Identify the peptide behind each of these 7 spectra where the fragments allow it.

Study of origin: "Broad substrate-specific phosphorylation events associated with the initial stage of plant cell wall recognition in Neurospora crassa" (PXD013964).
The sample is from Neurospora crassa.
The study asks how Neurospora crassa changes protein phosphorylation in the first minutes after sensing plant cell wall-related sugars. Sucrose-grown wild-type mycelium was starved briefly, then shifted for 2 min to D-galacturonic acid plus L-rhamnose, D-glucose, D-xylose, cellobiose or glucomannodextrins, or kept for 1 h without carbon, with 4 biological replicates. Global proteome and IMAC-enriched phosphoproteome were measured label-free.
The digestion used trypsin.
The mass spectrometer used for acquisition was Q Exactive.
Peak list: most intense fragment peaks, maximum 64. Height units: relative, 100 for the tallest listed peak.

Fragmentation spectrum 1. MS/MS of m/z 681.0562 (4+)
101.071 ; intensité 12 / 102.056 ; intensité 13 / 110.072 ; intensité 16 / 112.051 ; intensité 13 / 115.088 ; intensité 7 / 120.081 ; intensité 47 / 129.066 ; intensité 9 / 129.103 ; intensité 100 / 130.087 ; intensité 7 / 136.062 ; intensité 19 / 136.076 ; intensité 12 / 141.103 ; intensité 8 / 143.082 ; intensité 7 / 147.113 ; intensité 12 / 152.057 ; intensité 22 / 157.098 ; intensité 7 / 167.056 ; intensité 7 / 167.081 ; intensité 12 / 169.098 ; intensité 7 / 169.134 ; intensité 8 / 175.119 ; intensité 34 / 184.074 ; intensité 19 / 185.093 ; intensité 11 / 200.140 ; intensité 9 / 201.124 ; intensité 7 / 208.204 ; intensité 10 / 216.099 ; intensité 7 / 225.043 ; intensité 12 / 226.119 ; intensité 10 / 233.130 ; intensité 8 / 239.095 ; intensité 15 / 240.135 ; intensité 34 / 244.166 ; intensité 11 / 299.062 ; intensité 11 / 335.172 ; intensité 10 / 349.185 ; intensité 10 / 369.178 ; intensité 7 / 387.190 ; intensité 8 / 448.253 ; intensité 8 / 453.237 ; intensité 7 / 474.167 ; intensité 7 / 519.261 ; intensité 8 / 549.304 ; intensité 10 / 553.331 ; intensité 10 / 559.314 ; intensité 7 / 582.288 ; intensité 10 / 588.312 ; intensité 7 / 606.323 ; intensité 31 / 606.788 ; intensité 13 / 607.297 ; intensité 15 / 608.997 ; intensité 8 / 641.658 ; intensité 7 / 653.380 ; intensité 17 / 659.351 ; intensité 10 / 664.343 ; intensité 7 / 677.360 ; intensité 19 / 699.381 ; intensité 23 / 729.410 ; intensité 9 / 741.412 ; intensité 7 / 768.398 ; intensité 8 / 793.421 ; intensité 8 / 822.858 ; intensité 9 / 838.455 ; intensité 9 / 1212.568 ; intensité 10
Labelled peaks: 175.119 [y1 +R], 349.185 [y3 +SS], 448.253 [y4 +V], 549.304 [y5 +T], 606.323 [y6 +G], 677.360 [y7 +A], 588.312 [y6-H2O], 659.351 [y7-H2O], 101.071 [immonium Q], 102.056 [immonium E], 110.072 [immonium H]
Candidates: {"SMHEQHQRIT[Phospho]PPAS[Phospho]PSVAGTVSSR isolated at M+1": "45%", "S[Phospho]MHEQHQRIT[Phospho]PPASPSVAGTVSSR isolated at M+1": "15%", "S[Phospho]MHEQHQRITPPAS[Phospho]PSVAGTVSSR isolated at M+1": "15%", "SMHEQHQRITPPAS[Phospho]PS[Phospho]VAGTVSSR isolated at M+1": "10%", "another sequence or form": "15%"}

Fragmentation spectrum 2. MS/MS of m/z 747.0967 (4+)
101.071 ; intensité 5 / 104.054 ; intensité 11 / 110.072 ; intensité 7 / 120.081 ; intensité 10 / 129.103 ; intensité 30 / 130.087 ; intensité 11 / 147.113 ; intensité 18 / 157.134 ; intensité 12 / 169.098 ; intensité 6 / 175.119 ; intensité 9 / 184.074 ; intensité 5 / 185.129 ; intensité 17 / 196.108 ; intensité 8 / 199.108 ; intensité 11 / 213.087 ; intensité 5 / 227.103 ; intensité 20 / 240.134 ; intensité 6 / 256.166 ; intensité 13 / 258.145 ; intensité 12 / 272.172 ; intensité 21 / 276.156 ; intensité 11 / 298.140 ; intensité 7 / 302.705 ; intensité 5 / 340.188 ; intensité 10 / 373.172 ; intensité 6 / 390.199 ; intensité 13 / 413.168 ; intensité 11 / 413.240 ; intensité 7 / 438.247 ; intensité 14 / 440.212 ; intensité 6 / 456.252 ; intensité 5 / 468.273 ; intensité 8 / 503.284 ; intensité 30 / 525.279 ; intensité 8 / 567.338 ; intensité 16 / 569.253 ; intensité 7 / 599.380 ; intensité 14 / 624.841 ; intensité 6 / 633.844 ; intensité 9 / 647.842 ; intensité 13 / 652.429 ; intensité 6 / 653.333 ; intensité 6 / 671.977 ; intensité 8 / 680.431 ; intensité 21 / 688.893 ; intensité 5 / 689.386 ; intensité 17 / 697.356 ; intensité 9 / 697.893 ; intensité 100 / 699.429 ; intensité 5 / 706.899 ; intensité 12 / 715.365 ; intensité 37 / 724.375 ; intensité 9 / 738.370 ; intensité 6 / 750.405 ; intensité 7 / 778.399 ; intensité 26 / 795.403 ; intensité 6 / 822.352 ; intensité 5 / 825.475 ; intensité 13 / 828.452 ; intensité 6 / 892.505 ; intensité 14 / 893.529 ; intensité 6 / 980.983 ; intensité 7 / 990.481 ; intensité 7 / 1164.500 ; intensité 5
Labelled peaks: 175.119 [y1 +R], 272.172 [y2 +P], 822.352 [y7], 185.129 [b2 +LA], 256.166 [b3 +A], 980.983 [b19^2], 438.247 [y4-H3PO4], 525.279 [y5-H3PO4], 653.333 [y6-H3PO4], 724.375 [y7-H3PO4], 157.134 [a2], 101.071 [immonium Q], 104.054 [immonium M], 110.072 [immonium H]
Candidates: {"LAALATADHQMKPAEPEADMAAQSPS[Phospho]PR isolated at M+1": "45%", "LAALATADHQMKPAEPEADMAAQS[Phospho]PSPR isolated at M+1": "40%"}

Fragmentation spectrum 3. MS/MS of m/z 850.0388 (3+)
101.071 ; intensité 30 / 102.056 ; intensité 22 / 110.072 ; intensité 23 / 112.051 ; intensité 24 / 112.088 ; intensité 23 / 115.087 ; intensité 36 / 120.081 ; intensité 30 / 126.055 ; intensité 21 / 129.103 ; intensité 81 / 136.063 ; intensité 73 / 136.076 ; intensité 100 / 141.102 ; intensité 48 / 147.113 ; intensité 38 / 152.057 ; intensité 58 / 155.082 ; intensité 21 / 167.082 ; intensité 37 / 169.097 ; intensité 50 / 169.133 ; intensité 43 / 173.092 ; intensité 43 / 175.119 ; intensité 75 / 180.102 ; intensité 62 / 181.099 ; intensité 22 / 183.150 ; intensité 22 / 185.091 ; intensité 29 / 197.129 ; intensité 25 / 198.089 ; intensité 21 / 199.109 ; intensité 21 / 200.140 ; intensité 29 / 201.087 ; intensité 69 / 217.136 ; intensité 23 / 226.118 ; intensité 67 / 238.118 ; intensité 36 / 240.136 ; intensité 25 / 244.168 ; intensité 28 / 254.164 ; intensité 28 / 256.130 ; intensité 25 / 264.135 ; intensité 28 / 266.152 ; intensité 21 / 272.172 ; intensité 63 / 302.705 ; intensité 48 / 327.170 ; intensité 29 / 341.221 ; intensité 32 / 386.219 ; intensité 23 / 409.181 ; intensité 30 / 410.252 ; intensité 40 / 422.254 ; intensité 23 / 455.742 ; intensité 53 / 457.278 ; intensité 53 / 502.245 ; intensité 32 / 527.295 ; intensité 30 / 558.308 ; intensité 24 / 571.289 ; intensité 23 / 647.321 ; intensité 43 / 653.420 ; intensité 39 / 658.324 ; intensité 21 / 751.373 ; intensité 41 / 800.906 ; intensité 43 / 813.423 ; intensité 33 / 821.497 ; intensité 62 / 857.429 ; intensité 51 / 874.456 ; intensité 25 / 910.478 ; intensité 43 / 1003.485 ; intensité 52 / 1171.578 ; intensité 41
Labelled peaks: 175.119 [y1 +R], 813.423 [y8], 910.478 [y9 +P], 455.742 [y9^2], 102.056 [a1], 101.071 [immonium Q], 112.088 [immonium R-NH3], 136.076 [immonium Y]
Candidates: {"Q[Deamidated]SYYEAS[Phospho]PRS[Phospho]PPLPPASPSAQR isolated at M+1": "15%", "QS[Phospho]YYEASPRS[Phospho]PPLPPASPSAQR isolated at M+2": "10%", "QSYYEAS[Phospho]PRS[Phospho]PPLPPASPSAQR isolated at M+2": "5%", "QSYY[Phospho]EASPRS[Phospho]PPLPPASPSAQR isolated at M+2": "5%", "another sequence or form": "65%"}

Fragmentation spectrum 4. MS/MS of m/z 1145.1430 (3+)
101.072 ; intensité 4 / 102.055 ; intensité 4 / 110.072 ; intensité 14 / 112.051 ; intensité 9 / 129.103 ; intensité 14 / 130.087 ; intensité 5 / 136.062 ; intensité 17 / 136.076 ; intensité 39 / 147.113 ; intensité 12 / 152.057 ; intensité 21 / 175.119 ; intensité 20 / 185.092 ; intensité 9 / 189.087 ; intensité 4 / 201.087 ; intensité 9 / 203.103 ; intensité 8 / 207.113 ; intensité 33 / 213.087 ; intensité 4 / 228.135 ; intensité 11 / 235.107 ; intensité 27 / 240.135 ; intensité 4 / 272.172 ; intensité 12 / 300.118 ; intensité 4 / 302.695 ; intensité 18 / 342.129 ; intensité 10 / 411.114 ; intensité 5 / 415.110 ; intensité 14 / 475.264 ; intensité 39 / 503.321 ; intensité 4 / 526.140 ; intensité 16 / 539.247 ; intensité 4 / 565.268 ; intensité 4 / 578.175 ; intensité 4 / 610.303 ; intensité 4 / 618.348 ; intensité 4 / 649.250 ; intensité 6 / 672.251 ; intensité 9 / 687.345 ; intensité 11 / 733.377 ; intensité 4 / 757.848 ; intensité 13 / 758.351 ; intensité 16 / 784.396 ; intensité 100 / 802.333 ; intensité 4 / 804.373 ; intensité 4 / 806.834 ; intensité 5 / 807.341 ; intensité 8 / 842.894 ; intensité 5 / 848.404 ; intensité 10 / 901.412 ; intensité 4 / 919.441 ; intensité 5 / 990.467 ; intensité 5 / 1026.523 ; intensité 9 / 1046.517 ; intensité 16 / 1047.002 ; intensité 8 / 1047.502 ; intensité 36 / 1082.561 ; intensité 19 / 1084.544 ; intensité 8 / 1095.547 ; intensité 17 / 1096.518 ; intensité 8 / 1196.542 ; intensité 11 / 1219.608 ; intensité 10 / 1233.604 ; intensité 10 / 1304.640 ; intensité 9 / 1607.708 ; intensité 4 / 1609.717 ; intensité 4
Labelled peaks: 147.113 [y1 +K], 503.321 [y4 +KEV], 618.348 [y5 +D], 733.377 [y6 +D], 848.404 [y7 +D], 919.441 [y8 +A], 1047.502 [y10 +GA], 1233.604 [y12 +SV], 1304.640 [y13 +A], 129.103 [y1-H2O], 130.087 [y1-NH3], 213.087 [b2-H2O], 804.373 [b8-H3PO4], 672.251 [b13-H3PO4^2], 203.103 [a2], 102.055 [immonium E], 110.072 [immonium H]
Candidates: {"TEPHS[Phospho]GNVS[Phospho]EAGDLASTTDVASVGAADDDKEVK isolated at M+1": "35%", "T[Phospho]EPHSGNVS[Phospho]EAGDLASTTDVASVGAADDDKEVK isolated at M+1": "20%", "T[Phospho]EPHS[Phospho]GNVSEAGDLASTTDVASVGAADDDKEVK isolated at M+1": "15%", "another sequence or form": "30%"}

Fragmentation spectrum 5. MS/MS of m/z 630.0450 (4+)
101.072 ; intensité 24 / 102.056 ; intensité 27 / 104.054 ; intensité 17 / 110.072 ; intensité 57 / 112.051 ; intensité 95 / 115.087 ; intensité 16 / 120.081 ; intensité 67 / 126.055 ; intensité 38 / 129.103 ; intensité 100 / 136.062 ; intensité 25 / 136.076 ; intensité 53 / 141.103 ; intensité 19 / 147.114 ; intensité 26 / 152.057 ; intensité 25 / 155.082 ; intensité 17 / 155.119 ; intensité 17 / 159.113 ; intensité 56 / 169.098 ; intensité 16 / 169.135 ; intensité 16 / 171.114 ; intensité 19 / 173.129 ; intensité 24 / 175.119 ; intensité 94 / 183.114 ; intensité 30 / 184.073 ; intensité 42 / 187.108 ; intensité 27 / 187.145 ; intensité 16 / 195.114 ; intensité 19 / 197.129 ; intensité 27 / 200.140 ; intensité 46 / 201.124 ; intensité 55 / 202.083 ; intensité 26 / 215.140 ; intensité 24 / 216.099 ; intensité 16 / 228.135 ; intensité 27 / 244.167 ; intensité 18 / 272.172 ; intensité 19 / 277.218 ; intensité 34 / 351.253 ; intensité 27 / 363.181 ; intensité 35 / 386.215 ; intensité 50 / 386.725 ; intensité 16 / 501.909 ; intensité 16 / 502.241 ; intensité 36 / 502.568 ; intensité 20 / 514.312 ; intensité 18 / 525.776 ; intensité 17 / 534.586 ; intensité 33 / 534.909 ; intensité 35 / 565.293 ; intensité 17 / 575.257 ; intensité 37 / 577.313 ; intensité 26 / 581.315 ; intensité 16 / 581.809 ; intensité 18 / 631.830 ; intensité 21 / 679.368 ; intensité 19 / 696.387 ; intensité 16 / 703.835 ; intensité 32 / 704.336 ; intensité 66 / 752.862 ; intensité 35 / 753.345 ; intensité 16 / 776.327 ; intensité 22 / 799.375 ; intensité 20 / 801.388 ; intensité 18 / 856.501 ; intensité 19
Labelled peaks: 175.119 [y1 +R], 386.215 [y3 +PN], 514.312 [y4 +K], 856.501 [y7 +TQL], 679.368 [y12^2], 776.327 [b7-H3PO4], 101.072 [immonium Q], 104.054 [immonium M], 120.081 [immonium F]
Candidates: {"KS[Phospho]FDDSNLGDGPTM[Oxidation]VTQLKPNR isolated at M+1": "60%", "KSFDDS[Phospho]NLGDGPTM[Oxidation]VTQLKPNR isolated at M+1": "25%"}

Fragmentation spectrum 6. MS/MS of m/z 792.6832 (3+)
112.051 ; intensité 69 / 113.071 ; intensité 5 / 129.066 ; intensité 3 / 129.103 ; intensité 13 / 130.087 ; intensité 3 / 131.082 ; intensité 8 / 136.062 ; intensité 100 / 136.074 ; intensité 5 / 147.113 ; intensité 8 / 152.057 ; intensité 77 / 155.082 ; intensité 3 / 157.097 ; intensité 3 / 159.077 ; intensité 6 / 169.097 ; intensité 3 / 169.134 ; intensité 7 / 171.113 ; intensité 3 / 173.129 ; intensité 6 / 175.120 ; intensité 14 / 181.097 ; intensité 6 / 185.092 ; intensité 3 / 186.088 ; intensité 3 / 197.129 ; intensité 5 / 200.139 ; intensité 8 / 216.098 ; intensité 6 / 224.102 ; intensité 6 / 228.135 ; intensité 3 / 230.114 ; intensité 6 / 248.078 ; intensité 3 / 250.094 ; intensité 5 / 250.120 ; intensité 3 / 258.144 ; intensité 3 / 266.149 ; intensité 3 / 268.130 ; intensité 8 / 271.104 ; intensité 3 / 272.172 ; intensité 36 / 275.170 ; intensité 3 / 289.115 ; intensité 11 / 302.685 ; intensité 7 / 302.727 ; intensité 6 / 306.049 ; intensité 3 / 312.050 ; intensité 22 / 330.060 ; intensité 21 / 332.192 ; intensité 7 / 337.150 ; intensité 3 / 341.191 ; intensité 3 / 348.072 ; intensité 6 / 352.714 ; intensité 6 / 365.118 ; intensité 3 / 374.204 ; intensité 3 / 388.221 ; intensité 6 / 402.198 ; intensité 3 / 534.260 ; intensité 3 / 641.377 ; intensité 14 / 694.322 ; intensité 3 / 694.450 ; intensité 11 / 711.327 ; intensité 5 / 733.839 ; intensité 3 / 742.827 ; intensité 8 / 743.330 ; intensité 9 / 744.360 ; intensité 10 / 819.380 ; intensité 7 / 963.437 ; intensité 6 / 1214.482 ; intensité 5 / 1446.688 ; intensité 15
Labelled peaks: 147.113 [y1 +K], 275.170 [y3 +GA], 332.192 [y4 +G], 711.327 [y7 +DTY], 129.103 [y1-H2O], 130.087 [y1-NH3], 200.139 [y2-H2O], 258.144 [y3-NH3], 136.074 [immonium Y]
Candidates: {"RGTPARQPSIDDSDS[Phospho]DTYGGAK isolated at M+2": "20%", "RGTPARQPSIDDS[Phospho]DSDTYGGAK isolated at M+2": "15%", "RGT[Phospho]PARQPSIDDSDSDTYGGAK isolated at M+2": "15%", "RGTPARQPS[Phospho]IDDSDSDTYGGAK isolated at M+2": "5%", "another sequence or form": "45%"}

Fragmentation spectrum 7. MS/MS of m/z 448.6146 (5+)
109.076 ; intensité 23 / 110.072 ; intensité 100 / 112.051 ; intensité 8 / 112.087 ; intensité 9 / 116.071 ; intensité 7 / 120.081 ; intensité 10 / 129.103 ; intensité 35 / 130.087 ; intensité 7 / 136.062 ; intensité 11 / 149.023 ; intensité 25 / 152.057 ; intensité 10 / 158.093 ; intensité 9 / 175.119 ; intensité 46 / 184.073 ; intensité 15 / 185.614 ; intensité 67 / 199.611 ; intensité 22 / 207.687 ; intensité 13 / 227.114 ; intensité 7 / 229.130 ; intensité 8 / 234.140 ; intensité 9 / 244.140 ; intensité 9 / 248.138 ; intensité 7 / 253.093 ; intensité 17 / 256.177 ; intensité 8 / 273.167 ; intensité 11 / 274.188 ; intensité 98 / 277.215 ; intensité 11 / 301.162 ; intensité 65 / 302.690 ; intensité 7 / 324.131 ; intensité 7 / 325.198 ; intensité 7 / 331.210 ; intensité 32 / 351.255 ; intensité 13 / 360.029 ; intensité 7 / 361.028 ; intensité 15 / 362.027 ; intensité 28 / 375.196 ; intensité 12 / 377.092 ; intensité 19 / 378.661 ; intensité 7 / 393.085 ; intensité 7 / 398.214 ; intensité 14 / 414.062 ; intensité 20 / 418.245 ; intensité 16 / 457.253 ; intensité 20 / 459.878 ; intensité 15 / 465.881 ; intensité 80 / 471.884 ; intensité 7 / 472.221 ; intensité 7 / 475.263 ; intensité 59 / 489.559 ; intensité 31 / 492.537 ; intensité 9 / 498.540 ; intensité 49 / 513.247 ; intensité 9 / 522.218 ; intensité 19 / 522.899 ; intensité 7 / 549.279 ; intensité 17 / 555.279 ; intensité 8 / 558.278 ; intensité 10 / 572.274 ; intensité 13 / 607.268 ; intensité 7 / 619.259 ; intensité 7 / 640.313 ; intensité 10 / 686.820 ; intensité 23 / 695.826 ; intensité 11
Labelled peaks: 175.119 [y1 +R], 274.188 [y2 +V], 331.210 [y3 +G], 418.245 [y4 +S], 475.263 [y5 +G], 256.177 [b2 +RV], 498.540 [b15^3], 522.218 [b16^3 +A], 607.268 [b19^3 +VVG], 158.093 [y1-NH3], 457.253 [y5-H2O], 229.130 [y5-H2O^2], 120.081 [b2-NH3^2], 325.198 [b3-H3PO4], 640.313 [b8-H3PO4], 572.274 [b13-H3PO4^2], 253.093 [HD internal], 324.131 [HDA internal], 110.072 [immonium H], 112.087 [immonium R-NH3]
Candidates: {"RVS[Phospho]GSGGGHGTAHHDAVVGSGVR isolated at M+2": "55%", "RVSGS[Phospho]GGGHGTAHHDAVVGSGVR isolated at M+2": "25%", "RVSGSGGGHGT[Phospho]AHHDAVVGSGVR isolated at M+2": "10%"}